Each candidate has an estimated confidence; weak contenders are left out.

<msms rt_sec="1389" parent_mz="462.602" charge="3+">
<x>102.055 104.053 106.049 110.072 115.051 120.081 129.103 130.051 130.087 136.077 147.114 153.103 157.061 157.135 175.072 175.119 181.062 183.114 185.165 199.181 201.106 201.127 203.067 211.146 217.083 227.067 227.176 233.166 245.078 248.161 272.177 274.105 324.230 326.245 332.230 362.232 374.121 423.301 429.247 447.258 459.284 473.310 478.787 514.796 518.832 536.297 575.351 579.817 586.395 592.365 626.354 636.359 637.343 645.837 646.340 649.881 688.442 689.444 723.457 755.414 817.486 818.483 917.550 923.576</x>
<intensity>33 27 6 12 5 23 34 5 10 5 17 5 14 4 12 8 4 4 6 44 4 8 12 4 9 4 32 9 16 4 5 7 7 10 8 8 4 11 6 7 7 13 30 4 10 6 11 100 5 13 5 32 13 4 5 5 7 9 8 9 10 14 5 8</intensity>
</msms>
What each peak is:
y1	147.114
y2	248.161
y4	473.310
y5	586.395
y6	723.457
y6²⁺	362.232
y8	923.576
y9²⁺	518.832
y10²⁺	592.365
y11²⁺	649.881
b2	203.067
y1-H2O	129.103
y1-NH3	130.087
a2	175.072
imm H	110.072
imm F	120.081
Peptide: SDFITVHLPKTK, 0.90
Calculated monoisotopic mass: 1384.7715 Da; Matched intensity: 25%; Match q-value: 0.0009; Stretches of unproven order: T5-V6, P9-K10

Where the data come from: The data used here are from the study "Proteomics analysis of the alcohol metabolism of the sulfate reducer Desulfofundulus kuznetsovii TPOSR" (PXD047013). The sample analysed here came from Desulfofundulus sp. TPOSR. The sample: strain: TPOSR (DSM 110707); genome: GCF_011393055.1; material: cells; treatment: lactate (20 mM) as electron donor; time: mid-exponential phase. Proteins were cut into peptides with trypsin. Acquisition details: instrument Orbitrap Exploris 480, fragmentation HCD.